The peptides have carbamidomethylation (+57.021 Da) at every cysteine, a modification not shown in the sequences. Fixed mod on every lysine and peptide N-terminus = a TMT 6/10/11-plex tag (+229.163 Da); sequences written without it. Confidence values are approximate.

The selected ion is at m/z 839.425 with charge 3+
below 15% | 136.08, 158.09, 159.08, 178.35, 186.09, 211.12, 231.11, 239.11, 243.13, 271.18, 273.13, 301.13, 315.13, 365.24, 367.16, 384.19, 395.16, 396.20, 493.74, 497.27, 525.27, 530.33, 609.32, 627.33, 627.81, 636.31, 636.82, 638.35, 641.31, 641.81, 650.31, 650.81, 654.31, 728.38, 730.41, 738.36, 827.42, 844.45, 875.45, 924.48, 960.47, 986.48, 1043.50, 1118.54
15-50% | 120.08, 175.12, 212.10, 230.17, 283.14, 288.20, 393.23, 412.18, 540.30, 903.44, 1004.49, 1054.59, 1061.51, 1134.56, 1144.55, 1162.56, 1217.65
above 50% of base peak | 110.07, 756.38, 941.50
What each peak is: [(175.12, "y1 +R"), (288.20, "y2 +I"), (530.33, "y4 +LE"), (730.41, "y6 +AE"), (844.45, "y7 +N"), (941.50, "y8 +P"), (1054.59, "y9 +I"), (1217.65, "y10 +Y"), (609.32, "y10++"), (728.38, "y12++ +TH"), (393.23, "b1 +Y"), (540.30, "b2 +F"), (627.33, "b3 +S"), (756.38, "b4 +E"), (903.44, "b5 +F"), (1004.49, "b6 +T"), (1061.51, "b7 +G"), (1162.56, "b8 +T"), (650.31, "b9++ +H"), (158.09, "y1-NH3"), (271.18, "y2-NH3"), (827.42, "y7-NH3"), (924.48, "y8-NH3"), (738.36, "b4-H2O"), (986.48, "b6-H2O"), (1043.50, "b7-H2O"), (1144.55, "b8-H2O"), (641.31, "b9-H2O++"), (365.24, "a1"), (875.45, "a5"), (1134.56, "a8"), (159.08, "int(TG)"), (186.09, "int(NA)"), (211.12, "int(TH-CO)"), (212.10, "int(PN)"), (239.11, "int(TH)"), (243.13, "int(EL)"), (273.13, "int(HY-CO)"), (283.14, "int(PNA)"), (301.13, "int(HY)"), (315.13, "int(NAE)"), (412.18, "int(PNAE)"), (525.27, "int(PNAEL)"), (654.31, "int(PNAELE)"), (110.07, "imm H"), (120.08, "imm F"), (136.08, "imm Y"), (230.17, "whole tag"), (641.81, "b9-H2O++ 13C"), (650.81, "b9++ 13C")]
Putative IDs:
* YFSEFTGTHYIPNAELEIR (almost certain, 99%)
Theoretical neutral mass: 2515.2586 Da | Explained intensity: 91% | Bonds covered: 16 of 18 | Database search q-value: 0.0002 | Observed mass: 2515.253 Da

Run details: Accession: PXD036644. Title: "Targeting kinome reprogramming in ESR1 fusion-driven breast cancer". The study covers Homo sapiens and Mus musculus. Sample details: material: patient-derived xenograft tumor; clinical group: ER-positive breast cancer; fraction: 04. The peptides come from proteins digested with trypsin. These are HCD spectra acquired on LTQ Orbitrap.